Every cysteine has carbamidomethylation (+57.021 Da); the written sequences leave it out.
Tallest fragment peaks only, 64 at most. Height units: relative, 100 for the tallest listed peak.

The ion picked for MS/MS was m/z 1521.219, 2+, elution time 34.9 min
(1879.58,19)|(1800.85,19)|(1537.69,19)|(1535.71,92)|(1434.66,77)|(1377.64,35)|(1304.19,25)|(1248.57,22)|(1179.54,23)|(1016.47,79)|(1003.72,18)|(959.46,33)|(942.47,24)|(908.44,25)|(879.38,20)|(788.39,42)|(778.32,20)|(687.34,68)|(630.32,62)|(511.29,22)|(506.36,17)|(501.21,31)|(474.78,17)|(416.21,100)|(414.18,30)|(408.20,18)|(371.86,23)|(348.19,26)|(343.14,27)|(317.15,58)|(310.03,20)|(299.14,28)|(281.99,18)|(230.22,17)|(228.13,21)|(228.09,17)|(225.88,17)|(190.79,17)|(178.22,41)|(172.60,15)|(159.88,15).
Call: TSQVLPMNASYNTVTGPTYGGNTGPGQNSK
Confidence: fairly confident, 90%
Modifications: none; Formula: C128H201N37O47S; Theoretical neutral mass: 3040.4196 Da; Bonds covered: 13 of 29; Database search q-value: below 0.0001; Order not fixed by the main ion series: T1-Q3, L5-A9, S10-V14, P17-T18, G21-N22, P25-Q27, N28-K30
Annotated peaks:
228.13 QV internal
299.14 b(3)-H2O
317.15 b(3)
343.14 PMN internal
348.19 y(3)
414.18 PMNA internal
416.21 b(4)
501.21 PMNAS internal
511.29 b(5)-H2O
630.32 y(6)
687.34 y(7)
788.39 y(8)
942.47 b(9)
959.46 y(10)
1016.47 y(11)
1179.54 y(12)
1377.64 y(14)
1434.66 y(15)
1535.71 y(16)

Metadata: The biological source of the sample is Flavobacterium johnsoniae UW101. Conditions of this sample: strain: UW101; extract: SDS-PAGE gel bands, trypsin digest. Digestion protease: trypsin. Instrument of acquisition: Orbitrap Fusion Lumos.